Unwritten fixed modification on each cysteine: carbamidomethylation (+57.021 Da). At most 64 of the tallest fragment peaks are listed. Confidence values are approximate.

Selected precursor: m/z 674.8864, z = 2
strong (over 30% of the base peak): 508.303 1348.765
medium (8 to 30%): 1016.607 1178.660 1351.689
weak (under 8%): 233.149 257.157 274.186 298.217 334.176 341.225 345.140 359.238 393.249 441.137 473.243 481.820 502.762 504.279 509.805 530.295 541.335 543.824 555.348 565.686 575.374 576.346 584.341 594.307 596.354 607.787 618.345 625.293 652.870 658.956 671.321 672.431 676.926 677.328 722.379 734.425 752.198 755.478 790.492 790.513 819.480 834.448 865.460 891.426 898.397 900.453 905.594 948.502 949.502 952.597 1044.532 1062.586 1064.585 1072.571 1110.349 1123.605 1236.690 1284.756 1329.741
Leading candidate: IGYPVM(+15.99)IK(+86.04)AVR (confidence 85%)
Calculated monoisotopic mass: 1347.7584 Da; Explained intensity: 54%; Bonds covered: 6 of 10; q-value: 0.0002; Taxon: Mus musculus; Order not shown by the fragments: P4-V5, I7-A9, V10-R11
Identified fragments: 257.157 y2-NH3; 274.186 y2; 334.176 b3; 508.303 y8²⁺; 530.295 b5; 618.345 y10²⁺; 672.431 y5; 677.328 b6; 755.478 y6-CH4SO; 819.480 y6; 1178.660 y9; 1348.765 prec

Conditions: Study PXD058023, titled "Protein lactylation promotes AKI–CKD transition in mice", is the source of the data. Taxon: Mus musculus. Conditions of this sample: material: kidney. The digest was prepared with trypsin. The instrument was timsTOF Pro. These are deconvoluted peaks, so an ion of higher charge, the precursor included, can appear at its 1+ m/z.